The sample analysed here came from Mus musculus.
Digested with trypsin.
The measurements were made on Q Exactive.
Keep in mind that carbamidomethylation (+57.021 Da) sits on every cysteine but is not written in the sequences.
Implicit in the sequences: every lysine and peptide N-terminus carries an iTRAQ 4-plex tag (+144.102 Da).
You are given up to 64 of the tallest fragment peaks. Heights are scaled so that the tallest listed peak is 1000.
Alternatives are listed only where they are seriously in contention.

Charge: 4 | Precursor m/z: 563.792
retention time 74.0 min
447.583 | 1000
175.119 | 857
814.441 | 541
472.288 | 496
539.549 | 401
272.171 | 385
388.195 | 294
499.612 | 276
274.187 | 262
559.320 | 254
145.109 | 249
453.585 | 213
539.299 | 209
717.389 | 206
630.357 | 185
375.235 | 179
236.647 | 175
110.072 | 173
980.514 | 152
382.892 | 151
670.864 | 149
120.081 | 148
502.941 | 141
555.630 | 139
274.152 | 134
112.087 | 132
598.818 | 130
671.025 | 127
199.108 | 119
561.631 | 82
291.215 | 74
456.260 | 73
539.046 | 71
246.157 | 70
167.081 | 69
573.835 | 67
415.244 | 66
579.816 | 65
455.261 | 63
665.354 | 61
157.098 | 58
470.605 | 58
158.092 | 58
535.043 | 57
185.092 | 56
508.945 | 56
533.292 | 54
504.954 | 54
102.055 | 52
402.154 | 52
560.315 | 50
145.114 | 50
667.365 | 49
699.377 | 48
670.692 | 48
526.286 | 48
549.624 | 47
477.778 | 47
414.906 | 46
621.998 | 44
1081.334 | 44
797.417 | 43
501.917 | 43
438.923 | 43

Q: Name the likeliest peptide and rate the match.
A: ENPFNRKPS[Phospho]PSASPTVR [99%]

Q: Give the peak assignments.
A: 175.12 = y1; 814.44 = y8; 472.29 = y4; 539.55 = p-H3PO4++++ iso1; 388.20 = b2; 274.19 = y2; 559.32 = y5; 145.11 = tag ion; 539.30 = p-H3PO4++++; 717.39 = y7; 630.36 = y6; 375.24 = y3; 236.65 = y4++; 980.51 = y10-H3PO4; 670.86 = b9-H3PO4++; 120.08 = immonium F; 274.15 = b1; 112.09 = immonium R-NH3; 199.11 = internal-PT; 246.16 = a1; 167.08 = internal-PS-H2O; 455.26 = y4-NH3; 157.10 = internal-PS-CO; 158.09 = y1-NH3; 185.09 = internal-PS; 102.06 = immonium E; 699.38 = y7-H2O; 797.42 = y8-NH3

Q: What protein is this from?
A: MICAL-like protein 1 (Micall1, Q8BGT6), residues 639 to 655.

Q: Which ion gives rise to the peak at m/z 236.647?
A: m/z 236.647 corresponds to y4++, i.e. the last 4 residues (PTVR), charge 2+.

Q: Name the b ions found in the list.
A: b1 and b2.